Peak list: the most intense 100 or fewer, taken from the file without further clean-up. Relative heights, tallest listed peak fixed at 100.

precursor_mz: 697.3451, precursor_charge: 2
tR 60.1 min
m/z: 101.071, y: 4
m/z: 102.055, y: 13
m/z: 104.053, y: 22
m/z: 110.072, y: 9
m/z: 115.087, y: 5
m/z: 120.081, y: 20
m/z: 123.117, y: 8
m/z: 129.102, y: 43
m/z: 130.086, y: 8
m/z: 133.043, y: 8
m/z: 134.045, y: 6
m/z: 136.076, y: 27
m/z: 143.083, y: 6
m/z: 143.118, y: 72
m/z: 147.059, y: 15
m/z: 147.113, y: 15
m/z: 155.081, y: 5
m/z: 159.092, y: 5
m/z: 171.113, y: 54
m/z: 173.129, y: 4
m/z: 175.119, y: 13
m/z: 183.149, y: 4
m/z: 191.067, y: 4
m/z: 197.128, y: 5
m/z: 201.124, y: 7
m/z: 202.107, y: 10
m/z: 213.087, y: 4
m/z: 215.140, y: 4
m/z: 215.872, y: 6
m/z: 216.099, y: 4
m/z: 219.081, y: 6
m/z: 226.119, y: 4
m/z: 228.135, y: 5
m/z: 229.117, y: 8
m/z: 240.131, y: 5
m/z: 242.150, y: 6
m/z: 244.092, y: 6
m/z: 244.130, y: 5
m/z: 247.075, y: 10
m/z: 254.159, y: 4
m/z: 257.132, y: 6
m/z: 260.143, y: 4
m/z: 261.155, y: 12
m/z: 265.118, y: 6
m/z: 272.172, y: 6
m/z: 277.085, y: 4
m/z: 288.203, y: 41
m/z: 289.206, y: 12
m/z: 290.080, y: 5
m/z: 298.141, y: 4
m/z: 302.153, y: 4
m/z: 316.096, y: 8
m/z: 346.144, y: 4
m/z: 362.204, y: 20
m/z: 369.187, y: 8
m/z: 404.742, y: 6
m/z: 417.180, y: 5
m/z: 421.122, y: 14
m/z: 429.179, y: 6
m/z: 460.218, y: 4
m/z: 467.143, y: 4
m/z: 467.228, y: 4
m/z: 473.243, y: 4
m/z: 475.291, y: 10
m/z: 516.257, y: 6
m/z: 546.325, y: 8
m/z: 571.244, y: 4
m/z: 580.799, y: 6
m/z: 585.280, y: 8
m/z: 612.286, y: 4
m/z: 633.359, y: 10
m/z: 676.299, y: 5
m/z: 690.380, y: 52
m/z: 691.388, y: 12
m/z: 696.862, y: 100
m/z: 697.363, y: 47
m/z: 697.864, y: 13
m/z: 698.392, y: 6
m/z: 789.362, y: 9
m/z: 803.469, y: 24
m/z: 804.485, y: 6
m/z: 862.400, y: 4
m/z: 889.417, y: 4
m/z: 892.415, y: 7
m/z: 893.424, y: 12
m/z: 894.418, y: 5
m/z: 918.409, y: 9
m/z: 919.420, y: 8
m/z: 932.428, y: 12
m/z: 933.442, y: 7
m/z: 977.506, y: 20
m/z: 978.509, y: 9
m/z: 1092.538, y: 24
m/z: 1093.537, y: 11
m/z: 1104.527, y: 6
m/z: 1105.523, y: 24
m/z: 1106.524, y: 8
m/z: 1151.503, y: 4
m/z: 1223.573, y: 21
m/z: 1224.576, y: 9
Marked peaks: 147.113 (y1 +K) | 261.155 (y2 +N) | 362.204 (y3 +T) | 475.291 (y4 +L) | 546.325 (y5 +A) | 633.359 (y6 +S) | 690.380 (y7 +G) | 803.469 (y8 +L) | 977.506 (y9 +C[Propionamide]) | 1092.538 (y10 +D) | 1223.573 (y11 +M) | 612.286 (y11^2+) | 171.113 (b2 +AV) | 302.153 (b3 +M) | 417.180 (b4 +D) | 129.102 (y1-18) | 130.086 (y1-17) | 244.130 (y2-17) | 143.118 (a2) | 216.099 (internal-GSA) | 346.144 (internal-VMD) | 421.122 (internal-MDC[Propionamide]) | 104.053 (immonium M) | 691.388 (y7 isotope) | 978.509 (y9 isotope) | 1093.537 (y10 isotope) | 1224.576 (y11 isotope)
Top candidate: AVMDC[Propionamide]LGSALTNK
Assignment confidence: 90%
Formula: C57H100N16O20S2; Backbone bonds with an ion: 11 of 12; Protein: Serine hydroxymethyltransferase (SHMT2, D8LFD6); Residues: 50-62; Neutral mass: 1392.676 Da; Residues whose order the peaks leave open: A1-V2

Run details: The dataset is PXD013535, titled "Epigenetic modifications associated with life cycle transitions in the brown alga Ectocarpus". Source organism: Ectocarpus siliculosus. The sample: strain: Ec32; material: histones from isolated nuclei; extract: acid-extracted histones, SDS-PAGE gel band, protease digest. Protease used: trypsin. Fragment spectra were generated by HCD and measured on Q Exactive HF-X.